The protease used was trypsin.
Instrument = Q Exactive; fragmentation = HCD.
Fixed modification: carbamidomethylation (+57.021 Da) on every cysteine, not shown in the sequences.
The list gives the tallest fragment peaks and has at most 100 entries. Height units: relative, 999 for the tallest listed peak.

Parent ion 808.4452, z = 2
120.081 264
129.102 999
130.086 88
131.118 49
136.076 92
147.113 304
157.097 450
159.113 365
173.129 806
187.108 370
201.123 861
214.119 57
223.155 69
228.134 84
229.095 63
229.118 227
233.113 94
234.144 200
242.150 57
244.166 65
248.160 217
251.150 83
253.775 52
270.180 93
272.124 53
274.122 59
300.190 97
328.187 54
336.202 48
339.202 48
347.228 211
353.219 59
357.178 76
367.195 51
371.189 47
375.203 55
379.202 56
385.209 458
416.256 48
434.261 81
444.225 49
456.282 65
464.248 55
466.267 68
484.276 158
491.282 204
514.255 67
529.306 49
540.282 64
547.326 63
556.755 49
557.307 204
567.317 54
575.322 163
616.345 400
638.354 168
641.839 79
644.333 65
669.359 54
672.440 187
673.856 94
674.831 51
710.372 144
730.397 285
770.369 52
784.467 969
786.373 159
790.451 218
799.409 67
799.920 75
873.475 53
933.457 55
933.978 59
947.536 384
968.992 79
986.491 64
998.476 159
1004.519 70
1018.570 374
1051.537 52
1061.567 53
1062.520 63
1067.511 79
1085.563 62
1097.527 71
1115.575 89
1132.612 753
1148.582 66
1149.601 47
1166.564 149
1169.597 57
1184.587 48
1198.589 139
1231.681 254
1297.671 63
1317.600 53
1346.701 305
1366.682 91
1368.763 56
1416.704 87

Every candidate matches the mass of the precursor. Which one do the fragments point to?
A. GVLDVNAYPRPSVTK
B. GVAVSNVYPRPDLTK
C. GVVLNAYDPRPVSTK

Candidate A, GVLDVNAYPRPSVTK. b and y ions matched in the spectrum: 19 for A, 5 for B and 7 for C.

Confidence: secure
Explained peaks:
147.113	y1
248.160	y2
347.228	y3
434.261	y4
784.467	y7
947.536	y8
1018.570	y9
1132.612	y10
1231.681	y11
616.345	y11^2
1346.701	y12
673.856	y12^2
730.397	y13^2
157.097	b2
270.180	b3
385.209	b4
484.276	b5
669.359	b7
1085.563	b10
130.086	y1-17
416.256	y4-18
1115.575	y10-17
367.195	b4-18
466.267	b5-18
129.102	a2
456.282	a5
799.920	precursor-17^2
159.113	internal SV-28
173.129	internal VT-28
187.108	internal SV
201.123	internal VT
214.119	internal VN
229.118	internal LD
328.187	internal VLD
136.076	imm(Y)